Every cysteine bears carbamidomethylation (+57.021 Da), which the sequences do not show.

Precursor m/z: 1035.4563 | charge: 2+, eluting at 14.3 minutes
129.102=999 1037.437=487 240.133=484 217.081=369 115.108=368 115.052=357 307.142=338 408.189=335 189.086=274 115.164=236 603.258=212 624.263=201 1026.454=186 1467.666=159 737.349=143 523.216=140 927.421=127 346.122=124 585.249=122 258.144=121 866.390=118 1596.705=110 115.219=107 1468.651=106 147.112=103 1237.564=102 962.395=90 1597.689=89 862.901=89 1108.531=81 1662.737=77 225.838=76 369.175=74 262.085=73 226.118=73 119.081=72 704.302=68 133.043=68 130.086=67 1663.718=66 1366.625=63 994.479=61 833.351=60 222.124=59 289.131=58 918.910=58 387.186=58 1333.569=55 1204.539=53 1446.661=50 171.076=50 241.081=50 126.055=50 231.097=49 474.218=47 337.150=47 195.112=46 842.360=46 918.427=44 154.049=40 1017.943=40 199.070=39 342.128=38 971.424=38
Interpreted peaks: 147.112 y1 +K; 307.142 y2 +C; 408.189 y3 +T; 523.216 y4 +D; 624.263 y5 +T; 737.349 y6 +L; 866.390 y7 +E; 994.479 y8 +K; 1108.531 y9 +N; 1237.564 y10 +E; 1366.625 y11 +E; 1467.666 y12 +T; 1596.705 y13 +E; 862.901 y14++ +K; 927.421 y15++ +E; 217.081 b2 +SE; 346.122 b3 +E; 474.218 b4 +K; 603.258 b5 +E; 704.302 b6 +T; 833.351 b7 +E; 962.395 b8 +E; 1204.539 b10 +NK; 1333.569 b11 +E; 1446.661 b12 +L; 1662.737 b14 +TD; 129.102 y1-H2O; 130.086 y1-NH3; 289.131 y2-H2O; 918.427 y15-H2O++; 918.910 y15-NH3++; 199.070 b2-H2O; 585.249 b5-H2O; 189.086 a2; 1026.454 prec-H2O++; 231.097 ET internal; 240.133 EK-H2O internal; 258.144 EK internal; 262.085 TC internal; 369.175 EEK-H2O internal; 387.186 EEK internal; 133.043 immonium C(cam)
Likeliest peptide: SEEKETEENKELTDTCK
Match confidence: 99%
PTMs: only the fixed ones
Chemical formula: C82H136N22O38S
Theoretical neutral mass: 2068.9107 Da
Precursor error: -6.1 ppm
Intensity explained: 71%
Bond coverage: 15 of 16
From protein: SWI/SNF complex subunit SMARCC1 (SMARCC1, Q92922)
Location: 830-846
Species: Homo sapiens
Neutral mass: 2068.898 Da

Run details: The sample comes from Homo sapiens. Cleaved with trypsin. Instrument: Q Exactive (fragmentation by HCD).